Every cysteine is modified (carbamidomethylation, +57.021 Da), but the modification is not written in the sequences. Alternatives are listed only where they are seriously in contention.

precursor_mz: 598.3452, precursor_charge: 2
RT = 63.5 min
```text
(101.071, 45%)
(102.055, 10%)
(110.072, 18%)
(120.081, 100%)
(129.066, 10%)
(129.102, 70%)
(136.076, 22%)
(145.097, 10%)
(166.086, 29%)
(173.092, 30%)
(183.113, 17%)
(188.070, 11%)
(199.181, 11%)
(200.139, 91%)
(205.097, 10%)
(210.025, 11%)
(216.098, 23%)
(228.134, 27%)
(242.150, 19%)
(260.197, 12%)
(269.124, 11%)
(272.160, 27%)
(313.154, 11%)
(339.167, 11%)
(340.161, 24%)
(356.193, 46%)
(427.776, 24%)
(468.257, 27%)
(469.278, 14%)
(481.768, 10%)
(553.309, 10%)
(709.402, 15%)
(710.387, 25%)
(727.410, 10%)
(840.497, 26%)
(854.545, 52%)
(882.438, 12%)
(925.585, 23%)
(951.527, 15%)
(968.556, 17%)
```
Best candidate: NLQLQPGNAKL - 90%
Error: +3.2 ppm | Bonds covered: 4 of 10 | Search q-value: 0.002 | From protein: Sterol carrier protein 2 (SCP2, P22307) | Termini: one end was not made by the enzyme | Stretches of unproven order: N1-L2, Q5-A9, K10-L11
Ion assignments: y2 (260.197), y7 (727.410), y8 (840.497), y9 (968.556), b2 (228.134), b3 (356.193), b4 (469.278), y7-NH3 (710.387), y9-NH3 (951.527), b3-NH3 (339.167), a2 (200.139), int. PGN (269.124), int. PGNA (340.161), int. PGNAK (468.257), imm. Q (101.071)

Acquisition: Sample: Homo sapiens. Recorded for this sample: material: prefrontal cortex, sarkosyl-insoluble filament extract; clinical group: FTLD-TDP type C; extract: sarkosyl-insoluble, chymotrypsin digest; fraction: 3. Digestion of the proteins employed chymotrypsin. The spectra come from Q Exactive Plus, and fragmentation was by HCD.